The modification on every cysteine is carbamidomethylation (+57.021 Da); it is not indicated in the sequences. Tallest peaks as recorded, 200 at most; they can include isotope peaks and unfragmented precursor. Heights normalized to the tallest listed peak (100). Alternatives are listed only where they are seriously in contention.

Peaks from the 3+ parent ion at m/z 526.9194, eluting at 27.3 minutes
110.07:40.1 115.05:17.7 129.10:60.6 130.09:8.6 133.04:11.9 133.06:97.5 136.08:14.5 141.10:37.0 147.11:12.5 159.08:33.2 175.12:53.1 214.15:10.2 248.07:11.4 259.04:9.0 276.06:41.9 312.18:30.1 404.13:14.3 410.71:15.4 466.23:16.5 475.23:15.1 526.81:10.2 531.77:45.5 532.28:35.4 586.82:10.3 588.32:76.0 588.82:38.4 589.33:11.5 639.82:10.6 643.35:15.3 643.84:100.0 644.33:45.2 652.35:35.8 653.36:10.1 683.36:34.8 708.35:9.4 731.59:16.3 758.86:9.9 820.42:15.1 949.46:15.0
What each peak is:
m/z 110.07: imm H
m/z 133.04: imm C(cam)
m/z 175.12: y(1)
m/z 248.07: a(2)
m/z 276.06: b(2)
m/z 312.18: y(2)
m/z 404.13: b(3)
m/z 410.71: y(5)^2+
m/z 466.23: y(6)-18^2+
m/z 475.23: y(6)^2+
m/z 531.77: y(7)^2+
m/z 532.28: y(7)^2+ isotope
m/z 588.32: y(8)^2+
m/z 588.82: y(8)^2+ isotope
m/z 643.35: y(9)-18^2+
m/z 643.84: y(9)-17^2+
m/z 644.33: y(9)-17^2+ isotope
m/z 652.35: y(9)^2+
m/z 683.36: y(4)
m/z 820.42: y(5)
m/z 949.46: y(6)
Shortlist:
1) DCQLLEHK(+114.04)EHR | very strong
Monoisotopic mass: 1577.7369 Da
Precursor mass error: -0.3 ppm
Backbone bonds with an ion: 8 of 10
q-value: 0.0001
Order not shown by the fragments: D1-C2, K8-E9

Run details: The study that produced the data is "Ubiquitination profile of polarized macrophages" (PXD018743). The origin of the sample is Mus musculus. Urea lysis, DTT reduction, iodoacetamide alkylation, trypsin digestion, C18 desalting, K-ε-GG antibody enrichment (PTMScan); nanoLC on 30 cm C18 column, Q Exactive Plus data-dependent top 10, positive mode. Sample details: material: macrophages; treatment: vehicle (PBS); extract: K-ε-GG ubiquitin remnant peptide enrichment. Digest: trypsin. Precursors were fragmented using HCD.